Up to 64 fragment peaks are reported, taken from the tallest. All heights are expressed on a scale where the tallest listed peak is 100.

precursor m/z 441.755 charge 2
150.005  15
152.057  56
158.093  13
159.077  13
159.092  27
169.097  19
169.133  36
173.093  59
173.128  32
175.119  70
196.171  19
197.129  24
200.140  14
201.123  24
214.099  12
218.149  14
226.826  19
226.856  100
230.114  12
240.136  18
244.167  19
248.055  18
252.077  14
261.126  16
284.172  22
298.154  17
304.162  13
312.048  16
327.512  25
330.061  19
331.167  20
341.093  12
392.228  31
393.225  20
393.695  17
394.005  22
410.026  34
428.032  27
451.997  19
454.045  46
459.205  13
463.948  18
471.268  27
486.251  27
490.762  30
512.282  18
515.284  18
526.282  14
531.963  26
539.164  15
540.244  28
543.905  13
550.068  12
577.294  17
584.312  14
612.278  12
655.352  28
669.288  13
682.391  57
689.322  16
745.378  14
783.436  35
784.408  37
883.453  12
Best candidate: VTGIVEHK - fairly confident, 95%
PTMs: none | Calculated monoisotopic mass: 881.4971 Da | Cleavages seen: 4 of 7 | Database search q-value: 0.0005 | From protein: Bifunctional protein GlmU (glmU, P0ACC8)
Peaks accounted for: 284.17 y2 | 512.28 y4 | 682.39 y6 | 783.44 y7 | 201.12 b2 | 240.14 b3-H2O | 173.13 a2

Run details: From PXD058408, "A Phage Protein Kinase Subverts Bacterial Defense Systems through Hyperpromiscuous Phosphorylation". The biological material was derived from Escherichia coli. Conditions of this sample: material: cells. Enzymatic digestion was performed using trypsin. The fragments were produced by HCD.